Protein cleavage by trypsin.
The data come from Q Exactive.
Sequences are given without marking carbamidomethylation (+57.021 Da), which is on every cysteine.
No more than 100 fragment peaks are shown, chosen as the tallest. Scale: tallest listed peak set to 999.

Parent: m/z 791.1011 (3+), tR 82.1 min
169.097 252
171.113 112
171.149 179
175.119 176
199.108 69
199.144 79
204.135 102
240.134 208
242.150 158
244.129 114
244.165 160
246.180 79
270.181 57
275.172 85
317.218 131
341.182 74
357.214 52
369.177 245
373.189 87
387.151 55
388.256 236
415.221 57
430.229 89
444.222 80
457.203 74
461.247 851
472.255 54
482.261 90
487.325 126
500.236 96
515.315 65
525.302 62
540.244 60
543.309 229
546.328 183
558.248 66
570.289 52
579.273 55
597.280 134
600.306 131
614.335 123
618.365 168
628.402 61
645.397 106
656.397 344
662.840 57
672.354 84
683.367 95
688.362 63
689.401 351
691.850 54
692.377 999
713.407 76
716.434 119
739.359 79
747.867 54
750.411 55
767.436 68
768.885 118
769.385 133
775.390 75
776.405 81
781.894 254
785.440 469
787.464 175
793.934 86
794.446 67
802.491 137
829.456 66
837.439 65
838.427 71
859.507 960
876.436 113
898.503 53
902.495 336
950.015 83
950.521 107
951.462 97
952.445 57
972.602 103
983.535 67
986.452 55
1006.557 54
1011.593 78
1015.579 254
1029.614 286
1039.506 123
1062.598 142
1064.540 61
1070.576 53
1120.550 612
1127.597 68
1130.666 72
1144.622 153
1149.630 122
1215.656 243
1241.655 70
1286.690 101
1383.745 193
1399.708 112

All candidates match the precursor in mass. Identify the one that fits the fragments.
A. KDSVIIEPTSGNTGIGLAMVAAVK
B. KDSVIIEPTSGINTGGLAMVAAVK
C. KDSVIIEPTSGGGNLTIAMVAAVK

The answer is A, KDSVIIEPTSGNTGIGLAMVAAVK. How many b and y ions match? 23 for A, 18 for B and 19 for C.

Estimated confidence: 0.99
Labelled peaks: y2 +VK (246.180), y3 +A (317.218), y4 +A (388.256), y5 +V (487.325), y5++ (244.165), y6 +M (618.365), y7 +A (689.401), y8 +L (802.491), y9 +G (859.507), y10 +I (972.602), y11 +G (1029.614), y11++ (515.315), y12 +T (1130.666), y17++ (793.934), b2 +KD (244.129), b4 +SV (430.229), b5 +I (543.309), b6 +I (656.397), b7 +E (785.440), b9 +PT (983.535), b10 +S (1070.576), b11 +G (1127.597), b14 +NTG (1399.708), y13-NH3++ (614.335), b5-H2O (525.302), b7-H2O (767.436), b13-H2O++ (662.840), b14-NH3++ (691.850), b16-H2O++ (776.405), a6 (628.402), internal GLA (242.150), internal GLAM (373.189), internal DSVI (415.221), internal PTSGN (457.203), internal PTSGNT (558.248)